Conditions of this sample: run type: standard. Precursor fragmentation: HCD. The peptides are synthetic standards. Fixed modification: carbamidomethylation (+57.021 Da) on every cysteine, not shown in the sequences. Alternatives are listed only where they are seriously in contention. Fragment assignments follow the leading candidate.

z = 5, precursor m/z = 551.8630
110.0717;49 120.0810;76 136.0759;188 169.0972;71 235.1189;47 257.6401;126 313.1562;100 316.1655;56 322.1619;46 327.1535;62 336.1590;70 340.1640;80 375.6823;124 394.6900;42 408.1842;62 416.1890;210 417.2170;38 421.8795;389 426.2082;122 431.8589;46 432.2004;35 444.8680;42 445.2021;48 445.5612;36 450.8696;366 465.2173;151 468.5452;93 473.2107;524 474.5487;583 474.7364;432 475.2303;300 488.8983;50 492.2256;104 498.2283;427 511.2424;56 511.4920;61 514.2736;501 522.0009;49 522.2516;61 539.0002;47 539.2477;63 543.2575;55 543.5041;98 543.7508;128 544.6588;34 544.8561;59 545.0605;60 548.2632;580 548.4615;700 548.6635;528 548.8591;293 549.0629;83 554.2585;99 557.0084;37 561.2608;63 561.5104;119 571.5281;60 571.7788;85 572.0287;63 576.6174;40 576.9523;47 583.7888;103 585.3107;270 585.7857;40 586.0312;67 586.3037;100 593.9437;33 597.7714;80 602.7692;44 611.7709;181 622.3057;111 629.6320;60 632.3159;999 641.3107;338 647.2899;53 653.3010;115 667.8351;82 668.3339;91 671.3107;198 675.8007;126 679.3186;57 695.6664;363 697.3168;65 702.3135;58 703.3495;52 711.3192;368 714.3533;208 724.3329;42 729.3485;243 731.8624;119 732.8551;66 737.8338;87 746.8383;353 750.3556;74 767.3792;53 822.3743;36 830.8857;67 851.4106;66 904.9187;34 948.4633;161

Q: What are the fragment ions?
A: 417.2170 = y5, 514.2736 = y6, 257.6401 = y6^2, 585.3107 = y7, 714.3533 = y8, 851.4106 = y9, 426.2082 = y9^2, 948.4633 = y10, 474.7364 = y10^2, 583.7888 = y12^2, 632.3159 = y13^2, 421.8795 = y13^3, 667.8351 = y14^2, 445.5612 = y14^3, 703.3495 = y15^2, 731.8624 = y16^2, 767.3792 = y17^2, 576.6174 = y19^3, 622.3057 = y20^3, 641.3107 = y21^3, 695.6664 = y22^3, 729.3485 = y23^3, 416.1890 = b4, 473.2107 = b5, 671.3107 = b7, 336.1590 = b7^2, 611.7709 = b12^2, 408.1842 = b12^3, 647.2899 = b13^2, 431.8589 = b13^3, 675.8007 = b14^2, 450.8696 = b14^3, 711.3192 = b15^2, 474.5487 = b15^3, 746.8383 = b16^2, 498.2283 = b16^3, 830.8857 = b18^2, 554.2585 = b18^3, 724.3329 = b22^3, 653.3010 = b7-H2O, 327.1535 = b7-H2O^2, 602.7692 = b12-H2O^2, 702.3135 = b15-H2O^2, 737.8338 = b16-H2O^2, 822.3743 = b18-NH3^2, 548.4615 = parent-NH3^5, 169.0972 = int(AP), 235.1189 = int(PH), 316.1655 = int(PAF), 340.1640 = int(PGGGA), 679.3186 = int(PAFPHE), 110.0717 = imm H, 120.0810 = imm F, 136.0759 = imm Y, 548.6635 = parent-NH3^5+i, 548.8591 = parent-NH3^5+2i, 549.0629 = parent-NH3^5+3i, 576.9523 = y19^3+i, 668.3339 = y14^2+i

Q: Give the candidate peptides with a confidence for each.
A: RGSDGPTYGHGHAGAAPAFPHEAPGGGAR (confidence 0.99)

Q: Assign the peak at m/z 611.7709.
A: m/z: 611.7709 | Ion: b12^2 | Description: the first 12 residues (RGSDGPTYGHGH), charge 2+

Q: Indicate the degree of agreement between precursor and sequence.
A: Error +1.0 ppm vs. calculated m/z 551.8625.